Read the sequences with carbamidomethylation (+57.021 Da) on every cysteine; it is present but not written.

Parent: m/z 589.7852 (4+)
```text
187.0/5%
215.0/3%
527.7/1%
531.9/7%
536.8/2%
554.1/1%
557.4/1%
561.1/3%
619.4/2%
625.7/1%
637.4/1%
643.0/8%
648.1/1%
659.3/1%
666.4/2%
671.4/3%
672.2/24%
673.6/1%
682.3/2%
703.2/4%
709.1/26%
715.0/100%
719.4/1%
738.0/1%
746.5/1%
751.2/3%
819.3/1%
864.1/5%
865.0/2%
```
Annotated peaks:
y_5 561.1
y_13++ 751.2
y_15++ 864.1
y_17+++ 643.0
y_18+++ 672.2
y_19+++ 715.0
b_2 215.0
a_2 187.0
Rank 1: DVESAKPENLEHCKSAVRSAE (prob. 90%)
Elemental formula: C96H158N30O37S
Calculated mass: 2355.1125 Da
Explained intensity: 70%
Bonds covered: 6 of 20
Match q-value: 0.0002
Protein match: Meiotically up-regulated gene 64 protein (mug64, Q10253)
Residues: 216-236
Organism: Schizosaccharomyces pombe
Stretches of unproven order: D1-V2, A5-K6, P7-E8, N9-A16, V17-E21

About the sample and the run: Source species: Schizosaccharomyces pombe OY26. Sample conditions: strain: oy26; material: whole cell lysate; extract: in-gel digest with AspN. Digestion was done with Asp-N. Recorded with CID fragmentation (instrument: LTQ Orbitrap Elite). Low-resolution MS/MS; allow 0.5 m/z on fragment masses.